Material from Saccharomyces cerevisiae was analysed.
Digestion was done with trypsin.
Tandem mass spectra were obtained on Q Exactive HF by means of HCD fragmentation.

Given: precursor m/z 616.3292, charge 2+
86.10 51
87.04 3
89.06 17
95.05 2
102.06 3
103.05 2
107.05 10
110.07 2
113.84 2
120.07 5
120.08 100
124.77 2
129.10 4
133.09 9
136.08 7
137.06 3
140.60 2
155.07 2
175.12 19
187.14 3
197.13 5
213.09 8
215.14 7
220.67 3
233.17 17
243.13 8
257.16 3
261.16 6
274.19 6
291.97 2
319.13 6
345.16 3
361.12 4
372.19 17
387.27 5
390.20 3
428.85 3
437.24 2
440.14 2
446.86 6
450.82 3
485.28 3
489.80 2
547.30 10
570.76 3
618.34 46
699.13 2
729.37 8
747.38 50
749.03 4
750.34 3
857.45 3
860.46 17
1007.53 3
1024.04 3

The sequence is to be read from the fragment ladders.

The precursor appears at m/z 616.3292 with charge 2+; its neutral mass is 1230.644 Da.

With water plus a proton (19.018) as the starting point, the y ladder from the C-terminus reads:
y1 175.12: +156.10 = R
y2 274.19: +99.07 = V
y3 387.27: +113.08 = L/I
y4 547.30: +160.03 = C(+57.02)
y5 618.34: +71.04 = A
y6 747.38: +129.04 = E
y7 860.46: +113.08 = L/I
y8 1007.53: +147.07 = F
Mass difference, last y ion to MH+: 224.12 = an unresolved gap

b series, N-terminal residue first, counted from a proton (1.007):
b ion 372.19: +371.18 = an unresolved gap
b ion 485.28: +113.09 = L/I

That gives {224.12}FLEAC[Carbamidomethyl]LVR; these steps do not settle the rest. I and L are not distinguished.

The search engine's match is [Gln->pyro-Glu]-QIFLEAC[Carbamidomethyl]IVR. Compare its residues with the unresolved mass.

Gap 224.12 -> [Gln->pyro-Glu]-QI (224.116)
Whole peptide: calculated 1230.643 Da, measured 1230.644.

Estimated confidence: firm
What each peak is: {"immonium F": 120.08, "immonium L/I": 86.10, "y(6)": 747.38, "y(5)": 618.34, "y(1)": 175.12, "y(7)": 860.46, "internal IF-CO": 233.17, "b(3)": 372.19, "y(4)": 547.30, "y(6)-H2O": 729.37, "internal LE": 243.13, "internal LE-CO": 215.14, "y(2)": 274.19, "internal IF": 261.16, "a(2)": 197.13, "y(3)": 387.27, "internal EAC[Carbamidomethyl]": 361.12, "immonium E": 102.06, "b(4)": 485.28, "y(8)": 1007.53, "internal FLE": 390.20, "internal AC[Carbamidomethyl]I": 345.16, "y(2)-NH3": 257.16}